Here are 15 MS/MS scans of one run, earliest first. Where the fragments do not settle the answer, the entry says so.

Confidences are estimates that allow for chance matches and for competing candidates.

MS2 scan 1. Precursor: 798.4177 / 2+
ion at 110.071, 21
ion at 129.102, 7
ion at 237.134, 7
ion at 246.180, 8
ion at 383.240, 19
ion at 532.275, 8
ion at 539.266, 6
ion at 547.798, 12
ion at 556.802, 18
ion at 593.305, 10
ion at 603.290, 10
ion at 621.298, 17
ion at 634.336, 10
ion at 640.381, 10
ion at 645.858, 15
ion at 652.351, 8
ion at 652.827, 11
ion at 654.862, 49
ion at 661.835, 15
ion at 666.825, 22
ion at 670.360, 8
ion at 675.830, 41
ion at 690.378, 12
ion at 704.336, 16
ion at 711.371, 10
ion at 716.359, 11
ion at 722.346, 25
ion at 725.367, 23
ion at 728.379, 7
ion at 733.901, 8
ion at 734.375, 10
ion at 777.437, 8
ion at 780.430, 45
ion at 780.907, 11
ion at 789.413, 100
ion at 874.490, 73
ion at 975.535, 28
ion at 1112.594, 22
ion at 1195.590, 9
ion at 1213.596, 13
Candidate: ESAPVHTPHGTVHVK - firm, 99%
Mods: none
Intensity explained: 81%
Measured neutral mass: 1594.821 Da
Annotation: precursor-H2O(2+) at 789.41, y8 at 874.49, y12(2+) at 654.86, b13(2+) at 675.83, y9 at 975.54, b7 at 722.35, b14(2+) at 725.37, b13-H2O(2+) at 666.83, y10 at 1112.59, imm(H) at 110.07, y3 at 383.24, y10(2+) at 556.80, b6 at 621.30, b7-H2O at 704.34, y12-H2O(2+) at 645.86, b12 at 1213.60, y10-H2O(2+) at 547.80, y13(2+) at 690.38, b14-H2O(2+) at 716.36, y6 at 640.38, a6 at 593.31, b6-H2O at 603.29, b12-H2O at 1195.59, y7 at 777.44, y14(2+) at 733.90, y2 at 246.18, y1-H2O at 129.10, int(VH) at 237.13

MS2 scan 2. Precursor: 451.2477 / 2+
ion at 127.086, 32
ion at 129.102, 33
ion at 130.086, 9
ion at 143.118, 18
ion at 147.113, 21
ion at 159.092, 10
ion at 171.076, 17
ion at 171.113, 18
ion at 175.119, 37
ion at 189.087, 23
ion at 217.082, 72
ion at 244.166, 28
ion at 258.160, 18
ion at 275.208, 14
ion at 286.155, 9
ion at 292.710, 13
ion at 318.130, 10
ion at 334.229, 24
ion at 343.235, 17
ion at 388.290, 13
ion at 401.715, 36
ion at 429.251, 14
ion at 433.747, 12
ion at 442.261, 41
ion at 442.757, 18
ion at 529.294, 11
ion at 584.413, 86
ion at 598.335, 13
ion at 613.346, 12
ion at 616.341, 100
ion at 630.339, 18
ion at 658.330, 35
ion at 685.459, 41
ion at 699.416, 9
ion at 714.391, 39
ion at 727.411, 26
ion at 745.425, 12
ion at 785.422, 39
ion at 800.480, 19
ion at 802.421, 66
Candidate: VWSREPK - firm, 99%
Mods: none
Intensity explained: 38%
Measured neutral mass: 900.481 Da
Annotation: y5 at 616.34, y6 at 802.42, y6(2+) at 401.72, b5 at 658.33, y1-H2O at 129.10, y2 at 244.17, y1 at 147.11, a2 at 258.16, a5 at 630.34, y5-H2O at 598.34, b4 at 529.29, imm(W) at 159.09, b2 at 286.16, y1-NH3 at 130.09
Likely co-fragmented peptide: TDTPVLKK, charge 2, m/z 451.27; its peaks: b2 at 217.08, y2 at 275.21, b3 at 318.13, y3 at 388.29, y5 at 584.41, y6 at 685.46

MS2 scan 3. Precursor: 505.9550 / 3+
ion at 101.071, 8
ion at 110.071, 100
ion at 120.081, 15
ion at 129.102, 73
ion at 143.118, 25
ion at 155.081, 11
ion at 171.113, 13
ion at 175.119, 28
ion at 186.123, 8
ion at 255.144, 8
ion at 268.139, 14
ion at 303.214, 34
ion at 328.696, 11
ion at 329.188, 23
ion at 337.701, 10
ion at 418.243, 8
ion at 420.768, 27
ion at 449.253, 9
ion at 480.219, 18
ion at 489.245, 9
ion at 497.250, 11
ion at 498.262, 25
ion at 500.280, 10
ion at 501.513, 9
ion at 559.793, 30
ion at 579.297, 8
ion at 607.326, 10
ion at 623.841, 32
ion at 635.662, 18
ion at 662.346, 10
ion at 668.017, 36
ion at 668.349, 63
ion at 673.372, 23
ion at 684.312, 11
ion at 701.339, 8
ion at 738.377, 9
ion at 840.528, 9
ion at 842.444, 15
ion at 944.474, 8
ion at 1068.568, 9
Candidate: GLVKSLEDQKDKR - firm, 99%
Mods: none
Intensity explained: 34%
Measured neutral mass: 1514.843 Da
Annotation: y2 at 303.21, y10(2+) at 623.84, y9(2+) at 559.79, y1 at 175.12, a2 at 143.12, y5-NH3(2+) at 329.19, y11(2+) at 673.37, b2 at 171.11, y5-H2O(2+) at 328.70, precursor-NH3(3+) at 500.28, b11(2+) at 607.33, y5(2+) at 337.70, y11(3+) at 449.25, y3 at 418.24, imm(Q) at 101.07

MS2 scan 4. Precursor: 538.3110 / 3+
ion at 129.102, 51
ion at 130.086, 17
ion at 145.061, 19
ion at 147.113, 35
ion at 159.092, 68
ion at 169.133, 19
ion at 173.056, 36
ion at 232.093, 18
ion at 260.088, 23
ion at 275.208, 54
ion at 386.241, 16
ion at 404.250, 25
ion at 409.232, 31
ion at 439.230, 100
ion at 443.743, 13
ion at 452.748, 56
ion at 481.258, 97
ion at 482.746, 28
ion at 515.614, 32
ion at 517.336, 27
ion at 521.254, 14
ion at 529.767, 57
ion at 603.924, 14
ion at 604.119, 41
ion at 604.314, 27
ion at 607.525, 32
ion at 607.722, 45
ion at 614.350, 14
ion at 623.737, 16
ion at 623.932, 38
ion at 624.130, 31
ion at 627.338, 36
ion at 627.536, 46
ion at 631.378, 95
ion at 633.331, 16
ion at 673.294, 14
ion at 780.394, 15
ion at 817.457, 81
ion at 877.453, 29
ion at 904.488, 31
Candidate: GKELVFHATVKEVR - tentative, 60%
Measured neutral mass: 1611.911 Da
Annotation: none
Likely co-fragmented peptide: DGSWNIEKK, charge 2, m/z 538.77; its peaks: y1 at 147.11, b2 at 173.06, b3 at 260.09, y2 at 275.21, y3 at 404.25, y4 at 517.34, y5 at 631.38, b6 at 673.29, y6 at 817.46, y7 at 904.49

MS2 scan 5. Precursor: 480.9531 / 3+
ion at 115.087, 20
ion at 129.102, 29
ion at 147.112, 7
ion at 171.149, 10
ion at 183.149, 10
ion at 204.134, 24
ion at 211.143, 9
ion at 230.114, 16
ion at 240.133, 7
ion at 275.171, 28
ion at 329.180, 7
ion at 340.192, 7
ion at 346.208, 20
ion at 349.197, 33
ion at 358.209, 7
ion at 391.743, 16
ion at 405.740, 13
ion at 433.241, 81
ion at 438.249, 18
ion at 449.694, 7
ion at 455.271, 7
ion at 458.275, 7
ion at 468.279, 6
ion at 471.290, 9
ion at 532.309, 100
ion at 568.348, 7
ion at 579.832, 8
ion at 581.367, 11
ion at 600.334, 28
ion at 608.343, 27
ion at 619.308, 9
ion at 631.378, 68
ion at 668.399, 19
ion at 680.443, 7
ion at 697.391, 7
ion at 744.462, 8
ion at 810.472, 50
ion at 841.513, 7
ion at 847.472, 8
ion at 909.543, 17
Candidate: TQKLEPLVVSAAGK - firm, 99%
Mods: none
Intensity explained: 76%
Measured neutral mass: 1439.837 Da
Annotation: y6 at 532.31, y5 at 433.24, y7 at 631.38, b7 at 810.47, b6(2+) at 349.20, y1-H2O at 129.10, y3 at 275.17, b5 at 600.33, y2 at 204.13, y4 at 346.21, b8 at 909.54, b2 at 230.11, b7(2+) at 405.74, int(PL-CO) at 183.15, b4 at 471.29, int(PL) at 211.14, y8 at 744.46, y1 at 147.11, b6 at 697.39, b8(2+) at 455.27, y9 at 841.51, y4-NH3 at 329.18, b3 at 358.21, int(KLEP) at 468.28

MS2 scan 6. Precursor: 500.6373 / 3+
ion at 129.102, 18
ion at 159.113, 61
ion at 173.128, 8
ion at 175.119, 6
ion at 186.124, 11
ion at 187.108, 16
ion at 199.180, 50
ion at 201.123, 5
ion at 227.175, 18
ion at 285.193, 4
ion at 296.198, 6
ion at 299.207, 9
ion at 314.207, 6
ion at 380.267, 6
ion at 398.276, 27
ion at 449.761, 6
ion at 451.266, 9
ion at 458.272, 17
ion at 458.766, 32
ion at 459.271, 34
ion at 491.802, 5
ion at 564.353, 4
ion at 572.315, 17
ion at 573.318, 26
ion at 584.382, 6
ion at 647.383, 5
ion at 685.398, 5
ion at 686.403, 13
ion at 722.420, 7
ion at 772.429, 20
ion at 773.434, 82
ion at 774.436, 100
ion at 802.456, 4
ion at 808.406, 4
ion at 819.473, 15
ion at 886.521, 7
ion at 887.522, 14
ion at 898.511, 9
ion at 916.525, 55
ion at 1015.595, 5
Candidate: SVIGKVPPGTIIYR - firm, 99%
Mods: none
Intensity explained: 41%
Measured neutral mass: 1498.890 Da
Annotation: a2 at 159.11, y8 at 916.53, y8(2+) isotope at 459.27, y8(2+) at 458.77, int(VIGK) at 398.28, b2 at 187.11, y7 at 819.47, y8-H2O at 898.51, y3 at 451.27, int(IGK) at 299.21, y6 at 722.42, y8-H2O(2+) at 449.76, y1 at 175.12, b6 at 584.38, y9 at 1015.60, y5-H2O at 647.38, int(GKV) at 285.19, y4 at 564.35
Likely co-fragmented peptide: LLSINPVSR, charge 2, m/z 499.80; its peaks: b2 at 227.18, b3 at 314.21, y4 at 458.27, y5 at 572.32, y6 at 685.40, y7 at 772.43

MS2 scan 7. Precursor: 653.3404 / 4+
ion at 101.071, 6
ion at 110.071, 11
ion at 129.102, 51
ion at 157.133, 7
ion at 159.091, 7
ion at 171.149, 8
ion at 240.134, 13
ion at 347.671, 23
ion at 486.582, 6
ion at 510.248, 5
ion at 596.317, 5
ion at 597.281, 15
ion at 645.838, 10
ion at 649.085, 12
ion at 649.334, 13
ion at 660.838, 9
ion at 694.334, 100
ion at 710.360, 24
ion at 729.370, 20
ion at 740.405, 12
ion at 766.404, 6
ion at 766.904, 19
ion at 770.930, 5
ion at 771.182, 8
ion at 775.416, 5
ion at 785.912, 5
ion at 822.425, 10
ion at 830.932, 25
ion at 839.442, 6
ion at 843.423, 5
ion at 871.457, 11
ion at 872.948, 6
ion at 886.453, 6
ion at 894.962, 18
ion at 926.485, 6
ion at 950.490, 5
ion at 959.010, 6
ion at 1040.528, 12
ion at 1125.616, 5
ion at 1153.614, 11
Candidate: VVVRDGNWNIHELQQKPSGMFR - firm, 99%
Mods: none
Intensity explained: 77%
Measured neutral mass: 2609.332 Da
Annotation: y6 at 694.33, b14(2+) at 830.93, b12(2+) at 710.36, y6(2+) at 347.67, y12(2+) at 729.37, b13(2+) at 766.90, b15(2+) at 894.96, y5 at 597.28, precursor-NH3(4+) isotope at 649.33, b9 at 1040.53, b7 at 740.41, precursor-NH3(4+) at 649.09, b10 at 1153.61, imm(H) at 110.07, y7 at 822.43, b11(2+) at 645.84, y11(2+) at 660.84, a2 at 171.15, imm(W) at 159.09, y12(3+) at 486.58, imm(Q) at 101.07, b15-NH3(2+) at 886.45, b8 at 926.49, b16(2+) at 959.01, y4 at 510.25, y13(2+) at 785.91, a10 at 1125.62, y8 at 950.49, y10(2+) at 596.32

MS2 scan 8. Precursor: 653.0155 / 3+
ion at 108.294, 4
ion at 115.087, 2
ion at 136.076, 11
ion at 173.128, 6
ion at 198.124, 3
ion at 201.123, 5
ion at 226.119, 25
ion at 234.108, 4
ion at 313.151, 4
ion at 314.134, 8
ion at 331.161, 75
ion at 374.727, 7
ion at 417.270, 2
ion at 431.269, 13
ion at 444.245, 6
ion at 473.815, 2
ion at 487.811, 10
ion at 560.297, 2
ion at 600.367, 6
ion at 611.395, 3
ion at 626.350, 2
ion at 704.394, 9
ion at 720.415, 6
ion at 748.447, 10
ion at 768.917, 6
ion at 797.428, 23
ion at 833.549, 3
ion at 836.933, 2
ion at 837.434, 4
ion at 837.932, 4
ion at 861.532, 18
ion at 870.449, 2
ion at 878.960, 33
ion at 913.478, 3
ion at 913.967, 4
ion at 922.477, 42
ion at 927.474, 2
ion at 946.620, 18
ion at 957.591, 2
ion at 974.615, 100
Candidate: ISYGEGVERVFPLHTPR - good, 90%
Mods: none
Intensity explained: 31%
Measured neutral mass: 1956.025 Da
Annotation: y16(2+) at 922.48, y15(2+) at 878.96, y14(2+) at 797.43, imm(Y) at 136.08, y12(2+) at 704.39, y6 at 720.42, y13(2+) at 768.92, a2 at 173.13, b2 at 201.12, y16-NH3(2+) at 913.97, y16-H2O(2+) at 913.48, y10(2+) at 626.35, y15-NH3(2+) at 870.45
Likely co-fragmented peptide: VLRIEHLLPQS, charge 2, m/z 652.89; its peaks: y2 at 234.11, y3 at 331.16, y4 at 444.25, b6 at 748.45, b7 at 861.53, b8 at 974.62

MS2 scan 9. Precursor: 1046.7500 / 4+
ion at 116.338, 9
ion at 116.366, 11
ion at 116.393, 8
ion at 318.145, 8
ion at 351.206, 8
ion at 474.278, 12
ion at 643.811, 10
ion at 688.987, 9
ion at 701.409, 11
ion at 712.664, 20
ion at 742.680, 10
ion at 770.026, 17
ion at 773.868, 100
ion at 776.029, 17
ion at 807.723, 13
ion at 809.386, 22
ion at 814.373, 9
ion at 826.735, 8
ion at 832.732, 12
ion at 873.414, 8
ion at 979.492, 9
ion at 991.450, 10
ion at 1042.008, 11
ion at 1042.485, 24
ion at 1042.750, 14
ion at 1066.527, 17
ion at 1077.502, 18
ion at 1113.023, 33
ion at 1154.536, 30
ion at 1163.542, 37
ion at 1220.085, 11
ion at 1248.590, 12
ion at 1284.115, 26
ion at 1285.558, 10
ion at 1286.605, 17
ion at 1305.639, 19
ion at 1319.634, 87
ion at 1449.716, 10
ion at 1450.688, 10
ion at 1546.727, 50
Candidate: GTEPARSDSFSYNGRNELTAATLGAAPYGYSYDNIGNRK - good, 90%
Mods: none
Intensity explained: 77%
Measured neutral mass: 4182.971 Da
Annotation: y13(2+) at 773.87, b26(2+) at 1319.63, y13 at 1546.73, b22(2+) at 1163.54, b21(2+) at 1113.02, b22-H2O(2+) at 1154.54, b25(2+) at 1284.12, precursor-NH3(4+) at 1042.49, y14(2+) at 809.39, b20(2+) at 1077.50, y11 at 1286.61, b22(3+) at 776.03, y9 at 1066.53, b24(3+) at 832.73, y4 at 474.28, b24(2+) at 1248.59, y6 at 701.41, b23(2+) at 1220.09, y11(2+) at 643.81, b18(2+) at 991.45, y8 at 979.49, b8 at 814.37, y16(2+) at 873.41, int(PYG) at 318.15, y6(2+) at 351.21

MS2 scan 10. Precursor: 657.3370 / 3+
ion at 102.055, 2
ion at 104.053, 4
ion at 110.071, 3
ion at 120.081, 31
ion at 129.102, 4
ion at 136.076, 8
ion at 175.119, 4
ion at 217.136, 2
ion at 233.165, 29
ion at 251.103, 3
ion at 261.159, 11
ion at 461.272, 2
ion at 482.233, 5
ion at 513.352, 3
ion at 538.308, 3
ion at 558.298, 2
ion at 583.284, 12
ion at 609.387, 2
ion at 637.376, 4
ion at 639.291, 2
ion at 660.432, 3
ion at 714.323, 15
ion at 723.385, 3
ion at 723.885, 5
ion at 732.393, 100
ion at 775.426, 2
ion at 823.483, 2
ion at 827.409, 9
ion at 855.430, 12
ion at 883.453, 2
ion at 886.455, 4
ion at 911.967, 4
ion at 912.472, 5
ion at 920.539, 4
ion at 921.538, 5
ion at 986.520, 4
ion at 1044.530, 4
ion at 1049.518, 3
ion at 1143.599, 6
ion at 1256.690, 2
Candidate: FLMDPRLNGVIMTGSYR - firm, 99%
Mods: none
Intensity explained: 85%
Measured neutral mass: 1968.989 Da
Annotation: y13(2+) at 732.39, imm(F) at 120.08, a2 at 233.17, y6 at 714.32, y5 at 583.28, y15(2+) at 855.43, b2 at 261.16, y7 at 827.41, imm(Y) at 136.08, b10 at 1143.60, y4 at 482.23, y13-NH3(2+) at 723.89, y16(2+) isotope at 912.47, imm(M) at 104.05, int(PRLNGV) at 637.38, y16(2+) at 911.97, y1 at 175.12, b9 at 1044.53, int(SY) at 251.10, y13-H2O(2+) at 723.39, int(PRLNG) at 538.31, b11 at 1256.69

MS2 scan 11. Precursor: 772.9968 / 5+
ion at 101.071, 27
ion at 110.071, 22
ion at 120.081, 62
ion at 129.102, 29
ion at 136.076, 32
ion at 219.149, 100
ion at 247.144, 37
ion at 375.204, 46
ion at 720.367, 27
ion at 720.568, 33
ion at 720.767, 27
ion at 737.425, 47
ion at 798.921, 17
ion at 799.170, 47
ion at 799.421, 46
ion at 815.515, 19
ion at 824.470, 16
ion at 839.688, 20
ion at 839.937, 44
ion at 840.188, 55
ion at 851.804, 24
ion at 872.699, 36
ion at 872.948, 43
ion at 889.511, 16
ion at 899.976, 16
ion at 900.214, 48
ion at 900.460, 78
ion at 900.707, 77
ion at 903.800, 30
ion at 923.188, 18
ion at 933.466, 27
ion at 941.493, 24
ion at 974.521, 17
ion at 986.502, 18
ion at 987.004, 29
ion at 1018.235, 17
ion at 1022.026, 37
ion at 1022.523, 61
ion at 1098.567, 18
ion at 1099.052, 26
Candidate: FVQMYGDVVLGVQKTPDEDHEPFETAIAAIKKER - tentative, 60%
Measured neutral mass: 3859.948 Da
Annotation: a2 at 219.15, imm(F) at 120.08, y13(2+) at 737.43, b3 at 375.20, b16-H2O(2+) at 872.95, b2 at 247.14, imm(Y) at 136.08, y24(3+) at 903.80, imm(Q) at 101.07, y25(3+) at 941.49, imm(H) at 110.07, y7 at 815.52, y26(3+) at 974.52

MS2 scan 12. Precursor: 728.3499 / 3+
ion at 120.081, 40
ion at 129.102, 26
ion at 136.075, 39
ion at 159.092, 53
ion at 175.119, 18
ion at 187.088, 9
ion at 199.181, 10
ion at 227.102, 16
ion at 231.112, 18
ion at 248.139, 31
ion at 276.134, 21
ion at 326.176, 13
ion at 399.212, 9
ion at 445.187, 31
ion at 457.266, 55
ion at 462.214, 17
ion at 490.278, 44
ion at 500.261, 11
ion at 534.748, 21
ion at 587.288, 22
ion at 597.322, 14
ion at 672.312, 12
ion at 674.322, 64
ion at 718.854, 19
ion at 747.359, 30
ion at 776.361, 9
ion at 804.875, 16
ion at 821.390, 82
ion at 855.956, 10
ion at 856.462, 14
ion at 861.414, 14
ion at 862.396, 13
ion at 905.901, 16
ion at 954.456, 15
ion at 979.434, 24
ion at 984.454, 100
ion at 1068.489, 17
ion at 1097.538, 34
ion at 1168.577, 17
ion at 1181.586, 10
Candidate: QFWLDGPGNALYFSSTSHR - firm, 99%
Mods: none
Intensity explained: 66%
Measured neutral mass: 2182.028 Da
Annotation: y8 at 984.45, y7 at 821.39, y6 at 674.32, imm(W) at 159.09, imm(F) at 120.08, imm(Y) at 136.08, y9 at 1097.54, a2 at 248.14, b3-NH3 at 445.19, y5 at 587.29, b2 at 276.13, y13(2+) at 718.85, y1 at 175.12, b10-H2O at 1068.49, y10 at 1168.58, b3 at 462.21, y15(2+) at 804.88, y17(2+) at 954.46, y16(2+) at 861.41, b5-H2O at 672.31, y4 at 500.26, y3 at 399.21

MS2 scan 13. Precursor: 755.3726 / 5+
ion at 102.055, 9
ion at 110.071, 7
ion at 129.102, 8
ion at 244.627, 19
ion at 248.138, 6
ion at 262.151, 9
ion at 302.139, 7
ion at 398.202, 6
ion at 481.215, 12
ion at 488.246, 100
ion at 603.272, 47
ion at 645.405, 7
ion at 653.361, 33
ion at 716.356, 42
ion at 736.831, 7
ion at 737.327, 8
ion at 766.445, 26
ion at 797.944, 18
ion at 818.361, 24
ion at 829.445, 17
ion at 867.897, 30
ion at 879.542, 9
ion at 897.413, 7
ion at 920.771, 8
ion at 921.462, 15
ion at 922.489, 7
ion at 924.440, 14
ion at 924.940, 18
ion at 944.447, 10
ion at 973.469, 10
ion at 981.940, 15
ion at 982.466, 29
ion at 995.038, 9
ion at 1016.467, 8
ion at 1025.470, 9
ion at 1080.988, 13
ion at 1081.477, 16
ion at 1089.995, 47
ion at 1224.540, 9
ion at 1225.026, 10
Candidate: NSAAHPDTAAGLDHNYVLDSEPGDKIAAILLDPESR - good, 90%
Mods: none
Intensity explained: 73%
Measured neutral mass: 3771.827 Da
Annotation: y4 at 488.25, y5 at 603.27, b21(2+) at 1090.00, y6 at 716.36, b17(2+) at 867.90, b16(2+) at 818.36, y4(2+) at 244.63, y15(2+) at 797.94, b18(2+) isotope at 924.94, y7 at 829.45, b21-NH3(2+) at 1081.48, b18(2+) at 924.44, b21-H2O(2+) at 1080.99, b5 at 481.22, b28(3+) at 944.45, y2 at 262.15, b24(2+) at 1224.54, b20(2+) at 1025.47, imm(E) at 102.06, b15(2+) isotope at 737.33, b27(3+) at 920.77, b20-H2O(2+) at 1016.47, y5(2+) at 302.14, b15(2+) at 736.83, imm(H) at 110.07, int(PGDK) at 398.20

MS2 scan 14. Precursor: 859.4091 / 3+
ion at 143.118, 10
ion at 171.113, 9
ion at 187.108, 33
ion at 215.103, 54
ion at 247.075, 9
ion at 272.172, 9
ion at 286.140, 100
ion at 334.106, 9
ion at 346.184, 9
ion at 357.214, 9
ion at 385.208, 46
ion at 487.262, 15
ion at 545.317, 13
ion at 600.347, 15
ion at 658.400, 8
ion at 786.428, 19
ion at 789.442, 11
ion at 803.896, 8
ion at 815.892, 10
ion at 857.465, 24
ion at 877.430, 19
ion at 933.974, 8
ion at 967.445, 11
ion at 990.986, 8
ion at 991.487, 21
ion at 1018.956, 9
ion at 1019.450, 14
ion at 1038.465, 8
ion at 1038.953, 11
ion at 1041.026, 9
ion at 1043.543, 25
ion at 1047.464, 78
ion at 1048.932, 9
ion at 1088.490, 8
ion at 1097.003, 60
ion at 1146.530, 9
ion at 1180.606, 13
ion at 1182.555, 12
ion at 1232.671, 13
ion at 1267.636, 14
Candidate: MDSYVDLFQENGGSMIMIAKGNR - good, 90%
Mods: none
Intensity explained: 9%
Measured neutral mass: 2575.205 Da
Annotation: y5 at 545.32, y7 at 789.44, b3 at 334.11, b2 at 247.08, y3 at 346.18, y6 at 658.40, y18(2+) at 990.99
Likely co-fragmented peptide: DVAVVGCSTDSEFSHWAWINTPR, charge 3, m/z 859.74; its peaks: b2 at 215.10, y2 at 272.17, b3 at 286.14, b4 at 385.21, y4 at 487.26, y5 at 600.35, y6 at 786.43, y7 at 857.47, y8 at 1043.54, y9 at 1180.61, y10 at 1267.64

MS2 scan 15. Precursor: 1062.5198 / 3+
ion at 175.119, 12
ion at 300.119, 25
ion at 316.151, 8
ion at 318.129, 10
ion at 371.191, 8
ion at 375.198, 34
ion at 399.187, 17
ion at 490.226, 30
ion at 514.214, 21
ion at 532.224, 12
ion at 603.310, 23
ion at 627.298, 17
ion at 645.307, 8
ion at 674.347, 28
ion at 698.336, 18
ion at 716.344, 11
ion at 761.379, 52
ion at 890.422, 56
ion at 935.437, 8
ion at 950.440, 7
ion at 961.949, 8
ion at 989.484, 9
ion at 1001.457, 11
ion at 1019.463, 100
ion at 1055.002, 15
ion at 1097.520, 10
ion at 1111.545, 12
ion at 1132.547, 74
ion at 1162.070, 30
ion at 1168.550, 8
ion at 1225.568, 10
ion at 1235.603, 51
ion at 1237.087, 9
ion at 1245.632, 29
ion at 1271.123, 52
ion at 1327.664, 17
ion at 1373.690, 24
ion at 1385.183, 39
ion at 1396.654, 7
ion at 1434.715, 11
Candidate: ESTVDLAFTIMRDFADGALLEESAIDAER - firm, 99%
Mods: none
Intensity explained: 95%
Measured neutral mass: 3184.538 Da
Annotation: y9 at 1019.46, y10 at 1132.55, y8 at 890.42, y23(2+) at 1271.12, y7 at 761.38, y22(2+) at 1235.60, y25(2+) at 1385.18, y3 at 375.20, y4 at 490.23, y21(2+) at 1162.07, y11 at 1245.63, y6 at 674.35, b3-H2O at 300.12, y13 at 1373.69, y5 at 603.31, b5-H2O at 514.21, b7-H2O at 698.34, b6-H2O at 627.30, y24(2+) at 1327.66, b4-H2O at 399.19, y19(2+) at 1055.00, b5 at 532.22, y20(2+) at 1111.55, y1 at 175.12, b7 at 716.34, y26(2+) at 1434.72, y9-H2O at 1001.46, b3 at 318.13, y18(2+) at 989.48, int(TVD) at 316.15, int(AIDA) at 371.19, b18-H2O(2+) at 961.95, b6 at 645.31, b17(2+) at 935.44

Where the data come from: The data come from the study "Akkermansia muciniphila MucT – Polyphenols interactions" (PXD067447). Sampled organism(s): Akkermansia muciniphila ATCC BAA-835. The sample: strain: MucT (ATCC BAA-835); material: cells; medium: basal medium; treatment: vehicle control; time: 12 h. Proteins were proteolysed with trypsin. How were the spectra acquired? On Orbitrap Exploris 480, using HCD.